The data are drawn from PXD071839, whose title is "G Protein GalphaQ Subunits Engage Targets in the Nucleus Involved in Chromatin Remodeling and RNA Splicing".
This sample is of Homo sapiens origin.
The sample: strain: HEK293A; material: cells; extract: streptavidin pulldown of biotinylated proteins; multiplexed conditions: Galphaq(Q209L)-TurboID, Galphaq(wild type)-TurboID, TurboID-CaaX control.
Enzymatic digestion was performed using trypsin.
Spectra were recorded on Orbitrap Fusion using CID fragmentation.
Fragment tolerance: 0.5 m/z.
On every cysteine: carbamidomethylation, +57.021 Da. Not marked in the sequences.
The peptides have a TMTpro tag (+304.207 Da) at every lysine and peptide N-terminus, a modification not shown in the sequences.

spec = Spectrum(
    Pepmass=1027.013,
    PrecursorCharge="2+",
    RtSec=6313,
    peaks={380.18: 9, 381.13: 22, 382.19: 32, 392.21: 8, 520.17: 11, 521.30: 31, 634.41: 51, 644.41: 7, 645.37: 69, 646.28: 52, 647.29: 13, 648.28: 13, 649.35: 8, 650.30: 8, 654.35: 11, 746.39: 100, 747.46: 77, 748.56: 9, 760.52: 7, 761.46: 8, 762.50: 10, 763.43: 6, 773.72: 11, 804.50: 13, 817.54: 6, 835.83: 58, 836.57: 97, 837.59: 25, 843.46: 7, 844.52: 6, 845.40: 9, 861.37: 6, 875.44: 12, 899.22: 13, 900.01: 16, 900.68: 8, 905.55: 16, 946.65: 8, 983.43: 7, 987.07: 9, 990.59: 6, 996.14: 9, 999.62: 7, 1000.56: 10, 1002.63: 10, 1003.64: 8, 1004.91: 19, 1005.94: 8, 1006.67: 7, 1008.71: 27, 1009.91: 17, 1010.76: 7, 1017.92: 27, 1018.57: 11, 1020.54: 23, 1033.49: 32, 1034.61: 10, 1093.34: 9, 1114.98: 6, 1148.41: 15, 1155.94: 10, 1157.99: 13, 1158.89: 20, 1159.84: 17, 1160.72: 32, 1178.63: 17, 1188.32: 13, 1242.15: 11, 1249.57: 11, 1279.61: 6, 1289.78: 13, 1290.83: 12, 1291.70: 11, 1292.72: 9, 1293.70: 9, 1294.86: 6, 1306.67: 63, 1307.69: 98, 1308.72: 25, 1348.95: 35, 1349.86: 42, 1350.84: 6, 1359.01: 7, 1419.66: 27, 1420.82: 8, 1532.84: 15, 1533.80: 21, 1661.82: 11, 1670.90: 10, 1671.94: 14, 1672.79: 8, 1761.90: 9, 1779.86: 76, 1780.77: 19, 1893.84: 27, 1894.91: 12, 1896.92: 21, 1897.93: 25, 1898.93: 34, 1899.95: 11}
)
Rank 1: SELLGTDSAEPEMDVR
Estimated confidence: 0.99
PTMs: only the fixed ones | Chemical formula: C79[13C]7H142N20[15N]2O33S | Calculated monoisotopic mass: 2052.0006 Da | Matched intensity: 42% | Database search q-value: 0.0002 | Protein match: Vesicle transport protein USE1 (USE1, Q9NZ43) | Residues: 123-138 | Observed mass: 2052.011 Da | Stretches of unproven order: M13-D14, V15-R16
Ions assigned: b_1 392.21 | y_4 520.17 | b_2 521.30 | b_3 634.41 | y_5 649.35 | y_6 746.39 | b_5 804.50 | y_7 875.44 | b_6 905.55 | y_8 946.65 | b_7-H2O 1002.63 | b_7-H2O isotope 1003.64 | parent-H2O 2+ 1017.92 | b_7 1020.54 | y_9 1033.49 | y_9 isotope 1034.61 | y_10 1148.41 | b_9-H2O 1160.72 | b_9 1178.63 | y_11 1249.57 | a_10 1279.61 | b_10-H2O 1289.78 | b_10-H2O isotope 1290.83 | y_12 1306.67 | b_10 1307.69 | b_10 isotope 1308.72 | y_13 1419.66 | y_13 isotope 1420.82 | y_14 1532.84 | b_12 1533.80 | y_15 1661.82 | b_14-H2O 1761.90 | b_14 1779.86 | b_14 isotope 1780.77